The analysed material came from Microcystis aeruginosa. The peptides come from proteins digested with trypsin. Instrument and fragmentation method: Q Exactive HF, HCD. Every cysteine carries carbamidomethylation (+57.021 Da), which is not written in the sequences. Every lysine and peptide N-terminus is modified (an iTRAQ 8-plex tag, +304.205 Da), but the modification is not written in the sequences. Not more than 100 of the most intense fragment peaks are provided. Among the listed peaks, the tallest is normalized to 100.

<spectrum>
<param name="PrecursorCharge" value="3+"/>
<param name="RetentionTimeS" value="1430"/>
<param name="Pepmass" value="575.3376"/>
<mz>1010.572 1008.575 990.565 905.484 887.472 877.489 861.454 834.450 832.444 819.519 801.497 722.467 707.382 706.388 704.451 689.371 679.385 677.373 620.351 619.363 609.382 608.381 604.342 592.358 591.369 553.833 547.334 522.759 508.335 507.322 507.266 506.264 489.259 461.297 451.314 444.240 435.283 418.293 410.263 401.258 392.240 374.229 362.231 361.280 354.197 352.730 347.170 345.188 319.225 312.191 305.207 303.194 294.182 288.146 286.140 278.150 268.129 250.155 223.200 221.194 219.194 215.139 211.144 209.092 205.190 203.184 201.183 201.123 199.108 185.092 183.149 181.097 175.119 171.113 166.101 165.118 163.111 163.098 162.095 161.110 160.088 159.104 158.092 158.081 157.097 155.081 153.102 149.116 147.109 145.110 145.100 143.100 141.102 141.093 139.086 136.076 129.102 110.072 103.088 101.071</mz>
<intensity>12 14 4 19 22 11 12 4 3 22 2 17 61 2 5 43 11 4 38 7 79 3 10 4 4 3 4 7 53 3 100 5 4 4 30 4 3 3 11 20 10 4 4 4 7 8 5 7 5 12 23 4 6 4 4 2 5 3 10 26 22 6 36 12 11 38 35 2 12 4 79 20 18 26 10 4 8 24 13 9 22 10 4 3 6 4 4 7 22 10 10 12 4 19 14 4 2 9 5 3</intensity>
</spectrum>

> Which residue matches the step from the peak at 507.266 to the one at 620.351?
A gap of 113.085 fits leucine or isoleucine (L/I), residue mass 113.084.

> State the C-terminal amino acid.
The residue is lysine (K).

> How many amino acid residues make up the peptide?
Residue count: 11.

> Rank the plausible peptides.
SDISPTPLTGK (confidence 99%)

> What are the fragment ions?
451.314 (y1), 508.335 (y2), 609.382 (y3), 722.467 (y4), 819.519 (y5), 410.263 (y5++), 392.240 (b1), 507.266 (b2), 620.351 (b3), 707.382 (b4), 905.484 (b6), 591.369 (y3-H2O), 704.451 (y4-H2O), 352.730 (y4-H2O++), 401.258 (y5-H2O++), 489.259 (b2-H2O), 689.371 (b4-H2O), 887.472 (b6-H2O), 592.358 (a3), 679.385 (a4), 877.489 (a6), 268.129 (internal SPT-H2O), 286.140 (internal SPT), 294.182 (internal TPL-H2O), 312.191 (internal TPL), 305.207 (intact tag)

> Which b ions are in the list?
b1, b2, b3, b4 and b6.

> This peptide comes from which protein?
Transcriptional regulator (MAE_13690, B0JU03), residues 2 to 12.